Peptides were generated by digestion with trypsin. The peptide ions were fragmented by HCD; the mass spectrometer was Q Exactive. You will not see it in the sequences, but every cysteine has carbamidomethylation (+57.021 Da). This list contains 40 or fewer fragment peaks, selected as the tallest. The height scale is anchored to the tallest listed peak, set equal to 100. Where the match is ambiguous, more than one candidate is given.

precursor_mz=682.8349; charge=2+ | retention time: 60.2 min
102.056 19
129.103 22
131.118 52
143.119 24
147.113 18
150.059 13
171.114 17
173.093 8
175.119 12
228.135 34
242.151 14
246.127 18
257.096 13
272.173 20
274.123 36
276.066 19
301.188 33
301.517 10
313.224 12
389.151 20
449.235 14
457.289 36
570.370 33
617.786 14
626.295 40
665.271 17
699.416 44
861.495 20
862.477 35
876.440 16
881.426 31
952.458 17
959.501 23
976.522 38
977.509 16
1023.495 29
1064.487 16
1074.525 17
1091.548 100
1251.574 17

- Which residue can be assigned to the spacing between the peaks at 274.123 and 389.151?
  Delta = 115.028; match: aspartate (D) (residue mass 115.027).

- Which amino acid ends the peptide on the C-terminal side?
  Lysine, written K.

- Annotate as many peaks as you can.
  y1 +K 147.11
y3 +PG 301.19
y4 +R 457.29
y5 +I 570.37
y6 +E 699.42
y7 +Y 862.48
y8 +N 976.52
y9 +D 1091.55
y10 +C 1251.57
y10^2+ 626.30
b2 +LC 274.12
b3 +D 389.15
b8 1064.49
y1-18 129.10
y8-17 959.50
y9-17 1074.53
y10-17^2+ 617.79
a2 246.13
internal CD 276.07
imm. E 102.06

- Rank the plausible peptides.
  LCDNYEIRPGK (confidence 99%)

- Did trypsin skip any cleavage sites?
  No, none.